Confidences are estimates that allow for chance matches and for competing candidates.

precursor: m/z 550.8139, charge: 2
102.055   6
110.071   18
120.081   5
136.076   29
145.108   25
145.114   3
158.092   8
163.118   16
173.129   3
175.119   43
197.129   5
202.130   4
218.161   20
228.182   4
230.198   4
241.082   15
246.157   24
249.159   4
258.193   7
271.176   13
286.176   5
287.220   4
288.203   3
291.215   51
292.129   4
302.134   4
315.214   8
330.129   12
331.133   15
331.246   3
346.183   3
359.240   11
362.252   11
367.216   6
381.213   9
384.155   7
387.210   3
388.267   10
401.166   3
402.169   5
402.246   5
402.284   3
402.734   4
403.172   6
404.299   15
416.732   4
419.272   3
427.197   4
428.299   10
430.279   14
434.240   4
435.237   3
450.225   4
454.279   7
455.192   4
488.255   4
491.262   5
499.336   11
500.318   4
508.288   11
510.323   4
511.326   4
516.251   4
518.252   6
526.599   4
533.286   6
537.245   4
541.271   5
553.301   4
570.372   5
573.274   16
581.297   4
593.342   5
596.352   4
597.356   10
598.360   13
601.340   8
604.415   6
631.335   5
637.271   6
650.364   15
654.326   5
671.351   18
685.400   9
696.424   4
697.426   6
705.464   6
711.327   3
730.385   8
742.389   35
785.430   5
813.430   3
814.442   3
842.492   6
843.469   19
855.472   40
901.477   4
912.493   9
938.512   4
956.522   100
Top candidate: [+144.1021]-TIAYGYIR
Assignment confidence: 99%
Precursor mass error: -1.4 ppm
Intensity explained: 36%
Bonds covered: 7 of 7
Protein match: Sarcosine dehydrogenase, mitochondrial (Sardh, Q99LB7)
Protein's organism: Mus musculus
Neutral mass: 1099.613 Da
Residues whose order the peaks leave open: none
Assignments: 136.076 Y immonium | 145.108 whole tag | 158.092 y1-NH3 | 175.119 y1 | 218.161 a1 | 246.157 b1 | 271.176 y2-NH3 | 288.203 y2 | 292.129 internal AYG | 331.246 a2 | 359.240 b2 | 384.155 internal YGY | 402.284 a3 | 430.279 b3 | 434.240 y3-NH3 | 455.192 internal AYGY | 491.262 y4-NH3 | 508.288 y4 | 593.342 b4 | 650.364 b5 | 654.326 y5-NH3 | 671.351 y5 | 742.389 y6 | 785.430 a6 | 813.430 b6 | 855.472 y7

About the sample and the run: Source species: Mus musculus. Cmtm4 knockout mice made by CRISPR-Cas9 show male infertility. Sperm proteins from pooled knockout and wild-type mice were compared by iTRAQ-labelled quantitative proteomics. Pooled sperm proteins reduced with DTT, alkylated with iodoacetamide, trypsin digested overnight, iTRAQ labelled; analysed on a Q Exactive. Experimental condition: material: sperm; itraq mix: Cmtm4 knockout and wild type. Digest: trypsin. The instrument was Q Exactive.